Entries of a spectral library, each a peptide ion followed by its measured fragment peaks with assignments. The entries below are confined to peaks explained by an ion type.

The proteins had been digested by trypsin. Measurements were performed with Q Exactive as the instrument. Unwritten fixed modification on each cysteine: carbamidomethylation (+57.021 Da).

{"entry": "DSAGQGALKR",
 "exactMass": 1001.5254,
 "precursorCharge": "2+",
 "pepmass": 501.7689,
 "mz_values": [159.08, 175.07, 175.12, 185.06, 186.09, 203.07, 256.09, 274.10, 286.19, 303.21, 328.20, 331.12, 356.71, 365.22, 400.74, 416.30, 487.34, 527.33, 544.36, 655.39, 672.41, 712.41, 729.44, 800.47],
 "intensity_values": [6, 18, 52, 33, 5, 19, 27, 4, 4, 6, 5, 6, 4, 6, 7, 14, 7, 4, 95, 5, 25, 17, 100, 33],
 "ann": ["int(SA)", "a2", "y1", "b2-H2O", "int(GQ)", "b2", "b3-H2O", "b3", "y2-NH3", "y2", "y6-NH3++", "b4", "y7-NH3++", "y7++", "y8++", "y3", "y4", "y5-NH3", "y5", "y6-NH3", "y6", "y7-NH3", "y7", "y8"]}
Probability correct: 99%

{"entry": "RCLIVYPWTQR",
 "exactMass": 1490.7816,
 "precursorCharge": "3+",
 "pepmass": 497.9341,
 "mz_values": [157.11, 158.09, 175.12, 230.11, 256.14, 274.12, 284.14, 286.15, 300.11, 303.18, 317.14, 344.18, 387.20, 402.23, 404.23, 413.20, 430.22, 515.31, 526.28, 543.31, 573.28, 590.30, 614.38, 642.37, 669.34, 670.33, 687.36, 777.44, 805.44, 850.42],
 "intensity_values": [5, 5, 21, 5, 10, 2, 9, 6, 10, 5, 8, 5, 8, 17, 25, 5, 31, 37, 7, 63, 2, 42, 84, 70, 3, 10, 100, 37, 18, 12],
 "ann": ["y1-H2O", "y1-NH3", "y1", "int(TQ)", "int(PW-CO)", "int(CL)", "int(PW)", "y2-NH3", "b2-NH3", "y2", "b2", "y5++", "y3-NH3", "a3", "y3", "b3-NH3", "b3", "a4", "b4-NH3", "b4", "y4-NH3", "y4", "a5", "b5", "y5-H2O", "y5-NH3", "y5", "a6", "b6", "y6"]}
Probability correct: 99%